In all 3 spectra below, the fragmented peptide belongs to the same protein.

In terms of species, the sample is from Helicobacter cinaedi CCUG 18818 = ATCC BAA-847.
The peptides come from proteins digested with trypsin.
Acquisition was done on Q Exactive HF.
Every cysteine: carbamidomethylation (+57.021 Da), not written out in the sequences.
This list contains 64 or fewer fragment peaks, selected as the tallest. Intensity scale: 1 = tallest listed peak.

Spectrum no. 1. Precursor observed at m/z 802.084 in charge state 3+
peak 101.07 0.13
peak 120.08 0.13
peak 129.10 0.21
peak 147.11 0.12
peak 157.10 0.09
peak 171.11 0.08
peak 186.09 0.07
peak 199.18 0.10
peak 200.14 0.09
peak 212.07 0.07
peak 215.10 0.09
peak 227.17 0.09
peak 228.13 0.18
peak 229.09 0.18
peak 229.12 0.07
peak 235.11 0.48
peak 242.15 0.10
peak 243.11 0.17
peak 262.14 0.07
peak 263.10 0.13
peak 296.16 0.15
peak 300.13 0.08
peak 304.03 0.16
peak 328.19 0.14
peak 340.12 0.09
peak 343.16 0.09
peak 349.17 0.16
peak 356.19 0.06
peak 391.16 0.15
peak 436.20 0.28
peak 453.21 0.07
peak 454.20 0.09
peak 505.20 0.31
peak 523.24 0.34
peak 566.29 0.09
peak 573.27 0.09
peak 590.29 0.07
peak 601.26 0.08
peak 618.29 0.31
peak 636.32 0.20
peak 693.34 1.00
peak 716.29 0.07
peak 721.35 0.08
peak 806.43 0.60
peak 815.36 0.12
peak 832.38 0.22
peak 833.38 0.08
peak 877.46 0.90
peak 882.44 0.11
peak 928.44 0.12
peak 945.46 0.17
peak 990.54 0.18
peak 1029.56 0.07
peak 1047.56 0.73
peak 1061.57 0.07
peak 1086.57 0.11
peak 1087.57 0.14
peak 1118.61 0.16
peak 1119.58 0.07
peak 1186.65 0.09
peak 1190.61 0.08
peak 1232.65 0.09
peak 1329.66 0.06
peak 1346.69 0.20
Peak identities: y7 (693.34), y9 (877.46), y11 (1047.56), y8 (806.43), a2 (235.11), y5 (523.24), b4 (505.20), b5 (618.29), y4 (436.20), b7 (832.38), y1-H2O (129.10), y6 (636.32), y14 (1346.69), internal-NN (229.09), internal-NI (228.13), y10 (990.54), internal-QN (243.11), b8 (945.46), y3 (349.17), y12 (1118.61), b3 (391.16), internal-IDV (328.19), Q immonium (101.07), b2 (263.10), F immonium (120.08), y1 (147.11), b8-NH3 (928.44), b7-NH3 (815.36), internal-LI-CO (199.18), internal-AGL (242.15), y13 (1232.65), internal-LI (227.17), internal-NID (343.16), internal-DV (215.10), internal-NI-CO (200.14), internal-NNA (300.13), b5-NH3 (601.26), internal-GL (171.11), y2 (262.14), internal-ID (229.12), a5 (590.29), y11-H2O (1029.56), b6-NH3 (716.29), internal-NA (186.09), y14-NH3 (1329.66), internal-QNI (356.19)
Putative peptide: DFQNIDVLINNAGLALGLSSSDK - confident, 99%

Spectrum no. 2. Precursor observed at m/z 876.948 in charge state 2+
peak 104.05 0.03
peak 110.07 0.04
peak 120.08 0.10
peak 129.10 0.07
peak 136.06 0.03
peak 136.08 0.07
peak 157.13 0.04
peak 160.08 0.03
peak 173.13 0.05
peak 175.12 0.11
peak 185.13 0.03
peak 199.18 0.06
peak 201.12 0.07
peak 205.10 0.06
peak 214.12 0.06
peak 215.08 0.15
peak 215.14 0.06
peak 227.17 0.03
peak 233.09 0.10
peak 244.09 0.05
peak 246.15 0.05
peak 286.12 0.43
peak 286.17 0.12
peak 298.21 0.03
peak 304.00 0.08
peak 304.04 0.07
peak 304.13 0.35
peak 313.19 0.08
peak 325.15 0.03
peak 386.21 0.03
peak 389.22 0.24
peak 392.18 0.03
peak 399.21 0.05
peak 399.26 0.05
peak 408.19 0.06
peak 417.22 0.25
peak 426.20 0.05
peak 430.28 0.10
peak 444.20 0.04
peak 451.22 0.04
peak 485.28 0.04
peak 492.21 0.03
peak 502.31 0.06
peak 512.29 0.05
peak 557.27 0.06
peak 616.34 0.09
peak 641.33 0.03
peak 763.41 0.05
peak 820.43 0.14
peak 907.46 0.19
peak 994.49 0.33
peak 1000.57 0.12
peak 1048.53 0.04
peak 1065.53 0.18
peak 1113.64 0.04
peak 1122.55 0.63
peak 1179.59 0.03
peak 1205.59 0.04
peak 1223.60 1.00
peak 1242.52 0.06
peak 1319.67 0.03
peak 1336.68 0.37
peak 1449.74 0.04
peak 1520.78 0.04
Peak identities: y13 (1223.60), y12 (1122.55), b3-H2O (286.12), y14 (1336.68), b3 (304.13), y10 (994.49), b4 (417.22), a4 (389.22), y9 (907.46), y11 (1065.53), b2-H2O (215.08), y8 (820.43), internal-TAL (286.17), y1 (175.12), b2 (233.09), y4 (430.28), F immonium (120.08), y6 (616.34), internal-IT (215.14), internal-LI-CO (199.18), a2 (205.10), internal-TALI (399.26), b4-H2O (399.21), y2 (246.15), y7 (763.41), b5-H2O (512.29), internal-AL-CO (157.13), y13-H2O (1205.59), internal-ALI (298.21), internal-LI (227.17), internal-AL (185.13), M immonium (104.05)
Putative peptide: MTALITGASSGFGEAIAR - confident, 99%

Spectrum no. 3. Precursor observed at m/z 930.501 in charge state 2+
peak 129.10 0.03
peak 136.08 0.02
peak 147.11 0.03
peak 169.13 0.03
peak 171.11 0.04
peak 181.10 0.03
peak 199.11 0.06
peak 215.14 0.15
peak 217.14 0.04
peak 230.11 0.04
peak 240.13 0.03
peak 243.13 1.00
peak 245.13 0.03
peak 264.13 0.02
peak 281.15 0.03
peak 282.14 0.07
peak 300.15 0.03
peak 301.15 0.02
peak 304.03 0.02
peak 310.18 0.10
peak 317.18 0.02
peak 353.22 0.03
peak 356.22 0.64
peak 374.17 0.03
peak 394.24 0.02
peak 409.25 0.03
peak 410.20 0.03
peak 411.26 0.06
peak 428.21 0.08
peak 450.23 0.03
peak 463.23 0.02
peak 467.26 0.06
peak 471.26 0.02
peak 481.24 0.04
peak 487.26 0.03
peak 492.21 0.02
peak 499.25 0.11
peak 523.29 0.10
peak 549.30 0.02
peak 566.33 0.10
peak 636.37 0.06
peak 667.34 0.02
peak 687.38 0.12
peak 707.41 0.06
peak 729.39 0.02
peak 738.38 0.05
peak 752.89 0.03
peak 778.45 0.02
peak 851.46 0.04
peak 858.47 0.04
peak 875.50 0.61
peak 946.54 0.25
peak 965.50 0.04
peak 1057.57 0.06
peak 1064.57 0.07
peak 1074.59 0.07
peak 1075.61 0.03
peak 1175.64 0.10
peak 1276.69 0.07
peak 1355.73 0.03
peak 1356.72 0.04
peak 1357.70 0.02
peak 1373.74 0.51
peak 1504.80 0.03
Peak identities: b2 (243.13), b3 (356.22), y8 (875.50), y13 (1373.74), y9 (946.54), a2 (215.14), y13++ (687.38), internal-PTTQA (499.25), y11 (1175.64), internal-PAALNV (566.33), y4 (523.29), y2 (310.18), internal-PTTQ (428.21), y10 (1074.59), y12 (1276.69), internal-PTT-H2O (282.14), y10-NH3 (1057.57), y5 (636.37), y6 (707.41), internal-PAALN (467.26), internal-PT (199.11), y13-NH3 (1356.72), internal-LM-CO (217.14), internal-PT-CO (171.11), internal-TQ (230.11), y8-NH3 (858.47), y13-H2O (1355.73), y1 (147.11), internal-ELM (374.17), internal-LM (245.13), internal-PAAL (353.22), internal-PTT (300.15), y1-H2O (129.10), y14++ (752.89), internal-PT-H2O (181.10), y3 (409.25), internal-APA (240.13), b4 (487.26), internal-TQA (301.15), Y immonium (136.08), y7 (778.45)
Putative peptide: LELMPTTQAPAALNVYK - confident, 99%

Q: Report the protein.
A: Oxidoreductase (sdh, A0AAI8QGU8).

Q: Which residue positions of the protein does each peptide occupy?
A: MTALITGASSGFGEAIAR (1-18), DFQNIDVLINNAGLALGLSSSDK (71-93), LELMPTTQAPAALNVYK (231-247).

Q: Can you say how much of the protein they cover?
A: Coverage by residue: 58 of 251 (23%).